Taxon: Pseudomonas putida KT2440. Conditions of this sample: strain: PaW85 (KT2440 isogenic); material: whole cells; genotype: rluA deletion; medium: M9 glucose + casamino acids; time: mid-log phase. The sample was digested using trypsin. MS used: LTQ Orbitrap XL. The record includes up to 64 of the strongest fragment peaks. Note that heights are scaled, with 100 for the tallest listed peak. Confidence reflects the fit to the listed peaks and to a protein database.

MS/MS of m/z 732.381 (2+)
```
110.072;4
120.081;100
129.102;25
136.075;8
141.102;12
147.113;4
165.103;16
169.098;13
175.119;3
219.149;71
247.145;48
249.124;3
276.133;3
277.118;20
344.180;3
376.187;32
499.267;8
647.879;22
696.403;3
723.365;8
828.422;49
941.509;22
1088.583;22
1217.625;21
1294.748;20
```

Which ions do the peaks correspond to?
110.072 [imm H], 120.081 [imm F], 129.102 [y1-H2O], 147.113 [y1], 219.149 [a2], 247.145 [b2], 249.124 [FE-CO internal], 277.118 [FE internal], 376.187 [b3], 499.267 [y4], 723.365 [b6], 828.422 [y7], 941.509 [y8], 1088.583 [y9], 1217.625 [y10]

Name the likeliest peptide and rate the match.
#1 VFEFISLEHTNK	99%

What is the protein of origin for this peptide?
SAM-dependent methyltransferase (PP_5469, A0A140FW18), residues 347 to 358.

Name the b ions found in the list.
b2, b3 and b6.